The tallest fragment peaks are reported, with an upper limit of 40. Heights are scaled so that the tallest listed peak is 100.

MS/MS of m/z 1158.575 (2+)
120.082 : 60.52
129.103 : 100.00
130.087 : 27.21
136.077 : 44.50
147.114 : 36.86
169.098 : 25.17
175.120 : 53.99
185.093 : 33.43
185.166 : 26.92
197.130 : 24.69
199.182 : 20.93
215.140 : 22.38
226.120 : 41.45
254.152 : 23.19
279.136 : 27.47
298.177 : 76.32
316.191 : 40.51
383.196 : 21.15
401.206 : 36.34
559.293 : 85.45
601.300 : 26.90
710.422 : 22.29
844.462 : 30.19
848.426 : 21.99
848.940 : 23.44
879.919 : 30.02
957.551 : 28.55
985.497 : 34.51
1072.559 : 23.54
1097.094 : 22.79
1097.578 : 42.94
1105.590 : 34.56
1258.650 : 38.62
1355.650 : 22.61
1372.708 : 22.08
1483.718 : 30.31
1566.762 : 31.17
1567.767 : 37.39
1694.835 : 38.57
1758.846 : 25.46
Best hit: TTLIEPTSGNM(ox)GISLAFM(ox)AAMK
Assignment confidence: uncertain, 50%
Other possibilities: TTLIEPTSGNM(ox)GISLAFMAAM(ox)K (outside chance, 10%); other (uncertain, 40%)
The doubt is over which residue is modified.
Annotation (first sequence): 129.10 is y1-18 | 298.18 is b3-18 | 120.08 is Imm-F | 316.19 is b3 | 1694.84 is y17-64 | 147.11 is y1 | 985.50 is y9 | 185.09 is b2-18 | 879.92 is y17^2 | 130.09 is y1-17 | 1758.85 is y17

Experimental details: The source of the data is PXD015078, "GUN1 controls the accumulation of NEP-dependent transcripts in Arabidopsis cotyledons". The biological material was derived from Arabidopsis thaliana. Recorded for this sample: strain: Col-0; genotype: wild type; material: seedlings (cotyledons); treatment: none (no lincomycin); time: 6 days after sowing; extract: soluble protein fraction. For digestion, trypsin was used. Acquired on Q Exactive.